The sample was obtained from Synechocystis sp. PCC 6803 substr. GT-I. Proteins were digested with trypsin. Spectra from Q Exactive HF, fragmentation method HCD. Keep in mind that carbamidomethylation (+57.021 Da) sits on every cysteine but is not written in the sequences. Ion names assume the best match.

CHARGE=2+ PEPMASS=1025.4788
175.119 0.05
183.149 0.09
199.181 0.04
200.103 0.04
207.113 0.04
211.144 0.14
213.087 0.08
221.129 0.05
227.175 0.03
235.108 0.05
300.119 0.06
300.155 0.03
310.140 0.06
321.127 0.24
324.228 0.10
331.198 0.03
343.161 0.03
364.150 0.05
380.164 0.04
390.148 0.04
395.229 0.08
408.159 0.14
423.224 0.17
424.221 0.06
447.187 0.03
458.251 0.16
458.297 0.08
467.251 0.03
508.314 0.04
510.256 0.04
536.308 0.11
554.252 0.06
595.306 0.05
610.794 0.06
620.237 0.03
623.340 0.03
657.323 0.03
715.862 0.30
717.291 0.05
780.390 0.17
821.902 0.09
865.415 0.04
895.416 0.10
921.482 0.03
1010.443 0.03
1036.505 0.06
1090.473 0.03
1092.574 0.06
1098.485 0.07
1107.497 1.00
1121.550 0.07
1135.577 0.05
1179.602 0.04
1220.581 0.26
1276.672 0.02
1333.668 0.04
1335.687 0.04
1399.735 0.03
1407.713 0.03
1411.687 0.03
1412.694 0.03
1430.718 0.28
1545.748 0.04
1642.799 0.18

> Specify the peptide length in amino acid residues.
It contains 17 residues.

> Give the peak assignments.
175.119 = y1 +R, 458.251 = y3 +PW, 595.306 = y4 +H, 780.390 = y6 +GQ, 895.416 = y7 +D, 1010.443 = y8 +D, 1107.497 = y9 +P, 554.252 = y9^2, 1220.581 = y10 +L, 610.794 = y10^2, 1333.668 = y11 +I, 1430.718 = y12 +P, 715.862 = y12^2, 1545.748 = y13 +D, 1642.799 = y14 +P, 821.902 = y14^2, 865.415 = y15^2 +S, 321.127 = b2 +(+42.01)-MF, 408.159 = b3 +S, 620.237 = b5 +PD, 717.291 = b6 +P, 1090.473 = y9-17, 390.148 = b3-18, 380.164 = a3, 183.149 = int. PI-28, 199.181 = int. IL-28, 207.113 = int. FS-28, 211.144 = int. PI, 213.087 = int. PD, 227.175 = int. IL, 235.108 = int. FS, 300.119 = int. SPD, 310.140 = int. PDP, 324.228 = int. PIL, 423.224 = int. PDPI, 447.187 = int. FSPD, 536.308 = int. PDPIL

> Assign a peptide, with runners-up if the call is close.
(+42.01)-MFSPDPILPDDGQHPWR
How sure: 0.99

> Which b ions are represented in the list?
b2, b3, b5 and b6.